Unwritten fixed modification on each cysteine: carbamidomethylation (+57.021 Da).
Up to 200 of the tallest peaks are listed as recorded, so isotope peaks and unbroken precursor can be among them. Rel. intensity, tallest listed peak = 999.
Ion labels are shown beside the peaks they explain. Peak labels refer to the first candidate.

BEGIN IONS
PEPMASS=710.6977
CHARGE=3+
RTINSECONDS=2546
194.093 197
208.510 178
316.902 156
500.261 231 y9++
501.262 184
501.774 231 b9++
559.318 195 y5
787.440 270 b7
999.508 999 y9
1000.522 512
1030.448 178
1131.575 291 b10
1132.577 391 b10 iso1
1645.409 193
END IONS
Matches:
1. GSLRPYLNTEPDEVIEAAR - 60%
2. anything else - 40%
Precursor neutral mass: 2129.071 Da

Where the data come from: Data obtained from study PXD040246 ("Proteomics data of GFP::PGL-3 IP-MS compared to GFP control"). Biological source: Caenorhabditis elegans. Recorded for this sample: material: embryos; treatment: heat stress (26 °C); extract: GFP-Trap immunoprecipitation. Enzyme: trypsin. For these measurements the instrument was Orbitrap Exploris 480 and fragmentation was done by HCD.